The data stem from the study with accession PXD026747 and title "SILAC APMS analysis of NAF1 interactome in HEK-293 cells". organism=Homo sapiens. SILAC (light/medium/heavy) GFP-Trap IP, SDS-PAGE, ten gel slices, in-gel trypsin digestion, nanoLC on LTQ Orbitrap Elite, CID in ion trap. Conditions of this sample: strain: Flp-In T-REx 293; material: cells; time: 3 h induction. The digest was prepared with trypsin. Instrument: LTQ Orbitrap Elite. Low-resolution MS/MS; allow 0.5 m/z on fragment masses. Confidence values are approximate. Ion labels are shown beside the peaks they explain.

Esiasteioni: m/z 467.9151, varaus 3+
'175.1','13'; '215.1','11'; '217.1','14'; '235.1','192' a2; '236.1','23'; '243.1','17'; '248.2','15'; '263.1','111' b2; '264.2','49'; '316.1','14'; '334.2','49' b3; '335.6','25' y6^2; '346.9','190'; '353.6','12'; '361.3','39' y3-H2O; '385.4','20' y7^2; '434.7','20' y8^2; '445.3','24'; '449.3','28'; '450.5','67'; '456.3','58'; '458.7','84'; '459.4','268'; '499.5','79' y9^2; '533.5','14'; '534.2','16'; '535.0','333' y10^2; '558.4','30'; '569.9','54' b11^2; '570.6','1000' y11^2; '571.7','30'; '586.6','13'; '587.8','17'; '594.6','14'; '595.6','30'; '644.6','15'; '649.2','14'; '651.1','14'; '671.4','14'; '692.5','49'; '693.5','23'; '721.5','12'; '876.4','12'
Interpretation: DFAAEVVHPGDLK[+4.0251] - firm
Formula: C63H92[2H]4N16O20 | Calculated monoisotopic mass: 1400.7238 Da | Share of listed intensity explained: 61% | Backbone bonds with an ion: 7 of 12 | From protein: Tyrosine--tRNA ligase, cytoplasmic (YARS1, P54577) | Protein's organism: Homo sapiens | Precursor neutral mass: 1400.723 Da